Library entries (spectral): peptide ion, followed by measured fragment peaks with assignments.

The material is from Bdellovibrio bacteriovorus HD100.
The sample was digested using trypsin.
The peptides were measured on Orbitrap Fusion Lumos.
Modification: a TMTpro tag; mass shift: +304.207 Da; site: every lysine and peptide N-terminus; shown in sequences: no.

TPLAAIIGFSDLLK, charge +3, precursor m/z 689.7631
```text
[120.081, 7] [Imm-F]
[226.814, 19]
[226.830, 19]
[230.169, 5]
[292.128, 4] [int. GFS]
[305.214, 7] [cleaved tag]
[344.221, 31]
[347.695, 9]
[353.219, 4] [int. PLAA]
[379.236, 4]
[379.739, 50]
[382.711, 5]
[383.213, 32]
[406.262, 22] [b1]
[414.250, 27]
[423.256, 9]
[436.282, 26]
[439.755, 34]
[451.320, 80] [y1]
[458.774, 30]
[492.824, 10]
[496.298, 26]
[515.816, 6]
[520.241, 6]
[521.333, 7]
[522.357, 10]
[531.816, 11]
[550.835, 14]
[564.404, 49] [y2]
[569.339, 6]
[590.381, 17]
[616.399, 18] [b3]
[636.398, 16]
[675.730, 3]
[677.489, 15] [y3]
[687.436, 29] [b4]
[694.383, 11]
[697.397, 19]
[707.437, 15]
[745.430, 4]
[757.469, 6]
[758.473, 100] [b5]
[764.417, 7]
[765.420, 43]
[792.517, 12] [y4]
[796.466, 15]
[820.506, 3]
[827.905, 3]
[871.555, 41] [b6]
[877.506, 3]
[878.506, 27]
[879.543, 12] [y5]
[895.535, 7]
[907.553, 7]
[916.540, 15]
[966.572, 8]
[984.646, 12] [b7]
[991.593, 6]
[1026.610, 5] [y6]
[1037.607, 4]
[1041.667, 9] [b8]
[1083.639, 11] [y7]
[1155.848, 5]
[1744.357, 3]
```
Est. probability: 0.99

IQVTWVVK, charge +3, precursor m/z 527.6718
```text
[159.091, 59] [Imm-W]
[226.816, 31]
[226.832, 9]
[230.170, 7]
[258.160, 7] [int. WV-CO]
[260.138, 4] [int. TW-CO]
[265.155, 2]
[273.681, 18]
[286.154, 3] [int. WV]
[288.134, 9] [int. TW]
[291.688, 2]
[305.214, 7] [cleaved tag]
[323.160, 5]
[323.223, 3]
[349.200, 4]
[358.207, 3]
[364.734, 12]
[373.739, 17]
[388.287, 3]
[390.304, 6] [a1]
[413.721, 4]
[418.298, 40] [b1]
[435.324, 5]
[443.775, 4]
[444.766, 3]
[451.319, 74] [y1]
[457.774, 25]
[511.292, 4]
[517.366, 3]
[519.311, 4]
[529.305, 4]
[546.356, 60] [b2]
[549.383, 4]
[550.387, 100] [y2]
[616.434, 7]
[617.430, 8] [a3]
[628.374, 3]
[645.425, 38] [b3]
[649.456, 28] [y3]
[651.384, 2]
[666.380, 10]
[702.446, 7]
[718.478, 5] [a4]
[728.461, 41] [b4-H2O]
[745.245, 3]
[745.477, 4]
[746.471, 54] [b4]
[772.520, 3]
[803.494, 4]
[829.441, 2]
[835.536, 7] [y4]
[844.449, 3]
[874.559, 2]
[886.565, 5]
[902.560, 6]
[904.555, 4] [a5]
[914.540, 4] [b5-H2O]
[932.551, 8] [b5]
[1038.924, 2]
[1129.357, 2]
[1155.768, 3]
[1230.209, 2]
[1412.995, 2]
```
Est. probability: 0.99

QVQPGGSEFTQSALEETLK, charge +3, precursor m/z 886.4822
```text
[212.102, 3] [int. PGG]
[226.822, 11]
[230.113, 2] [int. TQ]
[230.170, 3]
[243.134, 3] [int. LE]
[249.123, 2] [int. FT]
[281.124, 2]
[299.134, 7] [int. PGGS]
[305.214, 3] [cleaved tag]
[317.145, 2] [int. TQS]
[330.703, 2]
[342.128, 2] [int. EET-H2O]
[360.140, 1] [int. EET]
[388.288, 2]
[410.165, 5]
[428.176, 8] [int. PGGSE]
[433.272, 14] [b1]
[436.251, 2]
[450.317, 2]
[451.320, 57] [y1]
[479.767, 2]
[504.346, 2] [a2]
[532.340, 18] [b2]
[535.285, 4]
[544.287, 3]
[547.251, 4]
[549.368, 2]
[564.404, 26] [y2]
[575.247, 4] [int. PGGSEF]
[632.404, 6] [a3]
[658.282, 6]
[659.399, 3]
[660.399, 100] [b3]
[665.451, 22] [y3]
[668.348, 5]
[676.296, 3]
[757.881, 2]
[758.378, 2]
[766.884, 6]
[775.892, 6]
[776.483, 3] [y4-H2O]
[786.347, 3]
[794.492, 17] [y4]
[802.900, 2]
[804.354, 4]
[814.472, 6] [b5]
[871.493, 6] [b6]
[873.375, 3]
[891.386, 2]
[905.524, 4] [y5-H2O]
[923.534, 17] [y5]
[944.408, 2]
[958.525, 7] [b7]
[1036.619, 10] [y6]
[1069.558, 2] [b8-H2O]
[1087.569, 17] [b8]
[1107.659, 4] [y7]
[1194.686, 4] [y8]
[1206.640, 2] [a9]
[1234.635, 10] [b9]
[1317.674, 1] [b10-H2O]
[1318.675, 2] [b10-H2O iso1]
[1335.683, 5] [b10]
[1463.746, 3] [b11]
```
Est. probability: 0.99

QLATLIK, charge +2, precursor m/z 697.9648
```text
[221.084, 8]
[225.043, 12]
[226.822, 41]
[230.170, 23]
[232.176, 5]
[233.180, 9]
[239.094, 17]
[268.165, 3]
[295.102, 5]
[299.061, 9]
[305.214, 23] [cleaved tag]
[323.225, 6]
[331.047, 2]
[369.122, 3]
[381.249, 4]
[388.287, 4]
[399.258, 4] [int. LATL]
[405.277, 18] [a1]
[407.283, 2]
[418.296, 4]
[432.269, 3]
[433.273, 100] [b1]
[450.318, 4]
[451.319, 98] [y1]
[518.361, 13] [a2]
[545.863, 3]
[546.356, 59] [b2]
[564.403, 57] [y2]
[584.351, 3]
[589.399, 5] [a3]
[617.393, 69] [b3]
[617.453, 4]
[674.409, 6]
[677.487, 36] [y3]
[688.959, 10] [precursor-H2O++]
[689.452, 10] [precursor-NH3++]
[690.445, 5] [a4]
[700.430, 13] [b4-H2O]
[718.440, 66] [b4]
[745.372, 3]
[749.490, 2]
[760.522, 3] [y4-H2O]
[778.535, 43] [y4]
[787.495, 5]
[803.528, 12] [a5]
[806.432, 2]
[813.513, 24] [b5-H2O]
[831.524, 66] [b5]
[849.570, 40] [y5]
[916.616, 6] [a6]
[944.609, 59] [b6]
[962.653, 40] [y6]
[1016.428, 2]
[1073.693, 2]
[1090.714, 12]
[1155.869, 3]
[1162.742, 8]
[1165.755, 15]
[1219.777, 7]
[1232.792, 8]
[1233.788, 69]
[1235.785, 50]
[1236.792, 55]
[1239.803, 54]
```
Est. probability: 0.90
Other candidates: QLATLLK (prob. 0.05)

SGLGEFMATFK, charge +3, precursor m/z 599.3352
```text
[120.080, 48] [Imm-F]
[212.867, 2]
[217.766, 2]
[221.128, 6]
[226.821, 35]
[230.169, 9]
[232.176, 3]
[243.375, 3]
[251.121, 3]
[299.697, 4] [y2++]
[305.214, 8] [cleaved tag]
[306.664, 2]
[322.309, 3]
[323.223, 3]
[340.182, 2]
[374.710, 6]
[376.733, 6] [y4-H2O++]
[388.287, 4]
[392.246, 5] [b1]
[431.258, 3] [b2-H2O]
[433.347, 2]
[438.479, 2]
[448.244, 4]
[449.266, 8] [b2]
[451.319, 60] [y1]
[461.304, 3]
[477.004, 2]
[538.352, 4]
[562.352, 20] [b3]
[581.379, 2]
[608.371, 3]
[619.373, 22] [b4]
[653.415, 2]
[661.419, 2]
[693.423, 4]
[699.433, 23] [y3]
[720.420, 8] [a5]
[745.370, 2]
[748.414, 100] [b5]
[752.463, 6] [y4-H2O]
[770.472, 14] [y4]
[792.459, 3]
[836.481, 3]
[867.488, 9] [a6]
[877.543, 5]
[884.494, 4]
[894.489, 2]
[895.480, 43] [b6]
[901.517, 4] [y5]
[1026.521, 5] [b7]
[1155.980, 4]
[1180.593, 3] [b9-H2O]
```
Est. probability: 0.99